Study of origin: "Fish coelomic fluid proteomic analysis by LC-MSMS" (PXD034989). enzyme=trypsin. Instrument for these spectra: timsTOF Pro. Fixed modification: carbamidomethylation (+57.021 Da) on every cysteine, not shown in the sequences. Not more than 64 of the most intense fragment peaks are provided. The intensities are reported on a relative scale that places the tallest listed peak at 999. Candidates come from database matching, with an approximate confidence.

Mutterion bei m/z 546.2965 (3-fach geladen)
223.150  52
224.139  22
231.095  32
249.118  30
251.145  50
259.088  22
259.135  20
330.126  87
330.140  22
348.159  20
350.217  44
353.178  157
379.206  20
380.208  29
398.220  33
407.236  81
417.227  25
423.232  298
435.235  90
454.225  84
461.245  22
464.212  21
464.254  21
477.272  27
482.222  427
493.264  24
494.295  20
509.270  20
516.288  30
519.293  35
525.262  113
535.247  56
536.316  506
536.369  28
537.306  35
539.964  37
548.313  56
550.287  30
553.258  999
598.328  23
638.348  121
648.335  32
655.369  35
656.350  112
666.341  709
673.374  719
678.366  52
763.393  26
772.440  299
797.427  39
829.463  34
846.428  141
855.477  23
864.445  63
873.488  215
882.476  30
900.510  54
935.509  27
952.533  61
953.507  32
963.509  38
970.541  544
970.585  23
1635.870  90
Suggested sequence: (pyro)-QLEEAIPTVHLFTR
Probability correct: 90%
Modifications: cyclisation to pyroglutamate on the N-terminus
Formula: C75H117N19O22
Theoretical neutral mass: 1635.8621 Da
Explained intensity: 44%
Order taken from the database: Q1-I6, F12-R14
Peak identities: internal EE-CO (231.095); internal EE (259.088); y2-NH3+ (259.135); internal EEA (330.126); internal VHL (350.217); y3+ (423.232); internal PTVH (435.235); y4-NH3+ (519.293); y4+ (536.316); internal PTVHL (548.313); y5-H2O+ (655.369); y5-NH3+ (656.350); y5+ (673.374); y6+ (772.440); y7-H2O+ (855.477); y7+ (873.488); y8-H2O+ (952.533); y8-NH3+ (953.507); y8+ (970.541)